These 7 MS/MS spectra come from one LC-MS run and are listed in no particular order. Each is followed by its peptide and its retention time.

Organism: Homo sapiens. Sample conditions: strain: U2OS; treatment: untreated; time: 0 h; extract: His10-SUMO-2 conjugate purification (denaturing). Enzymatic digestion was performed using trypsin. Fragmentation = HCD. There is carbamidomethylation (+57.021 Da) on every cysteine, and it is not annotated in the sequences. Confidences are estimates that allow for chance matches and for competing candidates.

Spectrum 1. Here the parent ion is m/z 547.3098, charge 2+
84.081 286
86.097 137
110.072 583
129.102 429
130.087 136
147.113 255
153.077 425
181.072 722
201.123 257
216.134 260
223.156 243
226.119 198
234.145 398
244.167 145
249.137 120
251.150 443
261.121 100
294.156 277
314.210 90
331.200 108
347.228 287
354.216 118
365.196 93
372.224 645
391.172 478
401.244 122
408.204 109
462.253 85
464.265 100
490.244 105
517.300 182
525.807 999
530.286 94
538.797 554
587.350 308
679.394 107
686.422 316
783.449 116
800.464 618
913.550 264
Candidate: [+43.0058]-HLNVSKPQK (confident)
Peak annotations: immonium K-NH3 (84.081), immonium L/I (86.097), immonium H (110.072), y1-H2O (129.102), y1-NH3 (130.087), y1 (147.113), a1 (153.077), b1 (181.072), int. SK (216.134), int. PQ (226.119), b2 (294.156), y3-H2O (354.216), y3 (372.224), b3-NH3 (391.172), b3 (408.204), b4-NH3 (490.244), precursor-NH3++ (538.797), y5 (587.350), y6 (686.422), y7 (800.464), y8 (913.550)
Retention time: 16.8 min

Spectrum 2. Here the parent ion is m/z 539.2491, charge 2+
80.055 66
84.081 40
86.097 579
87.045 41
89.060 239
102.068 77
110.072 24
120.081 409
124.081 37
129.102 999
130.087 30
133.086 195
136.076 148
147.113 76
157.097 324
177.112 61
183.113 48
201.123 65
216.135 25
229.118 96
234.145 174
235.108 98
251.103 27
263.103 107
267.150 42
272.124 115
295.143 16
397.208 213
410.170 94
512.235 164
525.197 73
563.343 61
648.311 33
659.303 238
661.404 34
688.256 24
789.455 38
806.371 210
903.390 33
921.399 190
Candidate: [+43.0058]-IDFFDYSK (confident)
Peak annotations: immonium K-NH3 (84.081), immonium L/I (86.097), immonium F (120.081), a1 (129.102), y1-NH3 (130.087), immonium Y (136.076), y1 (147.113), b1 (157.097), y2-H2O (216.135), y2 (234.145), int. DF-CO (235.108), int. YS (251.103), int. DF (263.103), int. FF-CO (267.150), b2 (272.124), int. FF (295.143), y3 (397.208), int. DFF (410.170), y4 (512.235), int. DFFD (525.197), y5 (659.303), y6 (806.371), y7-H2O (903.390), y7 (921.399)
Retention time: 82.7 min

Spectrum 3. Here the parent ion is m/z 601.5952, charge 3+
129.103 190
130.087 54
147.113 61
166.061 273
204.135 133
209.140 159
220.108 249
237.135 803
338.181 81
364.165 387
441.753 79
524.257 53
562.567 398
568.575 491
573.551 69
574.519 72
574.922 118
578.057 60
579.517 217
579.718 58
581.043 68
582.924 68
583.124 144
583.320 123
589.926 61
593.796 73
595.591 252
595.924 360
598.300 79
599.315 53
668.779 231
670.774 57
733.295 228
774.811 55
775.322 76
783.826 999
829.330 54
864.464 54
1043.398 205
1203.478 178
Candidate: VHTEHRPYSCGDCGK (confident)
Peak annotations: y1-H2O (129.103), y1-NH3 (130.087), y1 (147.113), y2 (204.135), a2 (209.140), b2 (237.135), b3 (338.181), y3 (364.165), int. TEHR (524.257), y14+++ (568.575), precursor-H2O+++ (595.591), precursor-NH3+++ (595.924), y11++ (668.779), y12++ (733.295), y13-H2O++ (774.811), y13++ (783.826), y9 (1043.398)
Retention time: 10.1 min

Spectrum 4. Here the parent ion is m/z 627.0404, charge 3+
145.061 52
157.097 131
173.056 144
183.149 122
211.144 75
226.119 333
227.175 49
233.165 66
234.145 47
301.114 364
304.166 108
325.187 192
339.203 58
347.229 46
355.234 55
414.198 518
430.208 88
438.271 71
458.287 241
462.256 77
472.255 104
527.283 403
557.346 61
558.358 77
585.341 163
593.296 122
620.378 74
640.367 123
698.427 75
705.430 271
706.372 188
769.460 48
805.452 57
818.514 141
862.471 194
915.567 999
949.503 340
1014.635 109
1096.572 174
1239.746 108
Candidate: [+43.0058]-EQLIIPQVPLFNILAK (confident)
Peak annotations: a1 (145.061), b1 (173.056), int. IP-CO (183.149), int. IP (211.144), int. PQ (226.119), int. LI (227.175), b2 (301.114), int. PQV (325.187), int. IPQ (339.203), int. QLI (355.234), b3 (414.198), int. IPQV (438.271), y8++ (458.287), int. PLFN (472.255), b4 (527.283), y5 (558.358), int. PLFNI (585.341), y11++ (620.378), b5 (640.367), int. PLFNIL (698.427), y6 (705.430), y7 (818.514), y8 (915.567), y9 (1014.635), y11 (1239.746)
Retention time: 102.5 min

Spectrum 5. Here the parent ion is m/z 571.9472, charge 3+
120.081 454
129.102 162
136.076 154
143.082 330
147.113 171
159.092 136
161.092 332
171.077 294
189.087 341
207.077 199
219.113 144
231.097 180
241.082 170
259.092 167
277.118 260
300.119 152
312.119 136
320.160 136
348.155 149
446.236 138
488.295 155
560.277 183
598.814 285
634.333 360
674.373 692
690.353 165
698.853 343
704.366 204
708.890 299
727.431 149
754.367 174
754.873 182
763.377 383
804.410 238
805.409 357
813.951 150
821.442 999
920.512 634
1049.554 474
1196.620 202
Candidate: STEEAFEVFWRGQK (confident)
Peak annotations: immonium F (120.081), y1-H2O (129.102), y1 (147.113), immonium W (159.092), a2 (161.092), b2-H2O (171.077), b2 (189.087), int. AF (219.113), int. TE (231.097), int. EE-H2O (241.082), int. EE (259.092), int. FE (277.118), b3-H2O (300.119), int. EAF (348.155), y4 (488.295), y9++ (598.814), y10++ (634.333), y5 (674.373), y11++ (698.853), y12-H2O++ (754.367), y12-H2O++ M+1 (754.873), y12++ (763.377), y6-NH3 (804.410), y6 (821.442), y7 (920.512), y8 (1049.554), y9 (1196.620)
Retention time: 66.2 min

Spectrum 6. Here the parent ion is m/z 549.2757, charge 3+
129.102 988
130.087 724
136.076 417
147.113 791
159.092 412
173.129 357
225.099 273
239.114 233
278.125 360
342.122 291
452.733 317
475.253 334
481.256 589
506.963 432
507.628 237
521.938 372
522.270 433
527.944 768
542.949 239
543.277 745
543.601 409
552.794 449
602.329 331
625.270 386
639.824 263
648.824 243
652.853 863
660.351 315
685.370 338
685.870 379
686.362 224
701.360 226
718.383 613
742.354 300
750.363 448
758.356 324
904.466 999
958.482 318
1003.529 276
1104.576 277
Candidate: M[+15.9949]GHTVTVWNRTAEK (confident)
Peak annotations: y1-H2O (129.102), y1-NH3 (130.087), y1 (147.113), immonium W (159.092), int. HT (239.114), b3-CH4SO (278.125), b3 (342.122), y7++ (452.733), y12+++ (481.256), precursor-CH4SO+++ (527.944), precursor-H2O+++ (543.277), precursor-NH3+++ (543.601), y9++ (552.794), y10++ (602.329), b6-H2O (625.270), y11++ (652.853), y6-NH3 (701.360), y6 (718.383), b7 (742.354), b13++ (750.363), y7 (904.466), y8 (1003.529), y9 (1104.576)
Retention time: 26.2 min

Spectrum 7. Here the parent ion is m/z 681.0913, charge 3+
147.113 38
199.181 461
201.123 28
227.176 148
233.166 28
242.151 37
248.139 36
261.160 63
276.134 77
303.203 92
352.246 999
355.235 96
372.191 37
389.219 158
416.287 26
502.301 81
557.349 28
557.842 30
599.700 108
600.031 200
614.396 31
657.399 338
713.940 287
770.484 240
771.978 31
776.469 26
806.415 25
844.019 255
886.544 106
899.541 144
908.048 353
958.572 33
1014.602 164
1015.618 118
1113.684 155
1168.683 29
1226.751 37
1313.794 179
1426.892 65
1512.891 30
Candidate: LIQFLISLVQSNRILGVK (confident)
Peak annotations: y1 (147.113), a2 (199.181), int. IS (201.123), b2 (227.176), int. FL-CO (233.166), int. IQ (242.151), int. QF-CO (248.139), int. FL (261.160), int. QF (276.134), y3 (303.203), b3 (355.235), int. IQF (389.219), y4 (416.287), b4 (502.301), y10++ (557.349), y12++ (657.399), y13++ (713.940), y14++ (770.484), y15++ (844.019), y8 (886.544), y16-NH3++ (899.541), y16++ (908.048), y9 (1014.602), y10 (1113.684), y11 (1226.751), y12 (1313.794), y13 (1426.892), b13 (1512.891)
Retention time: 97.1 min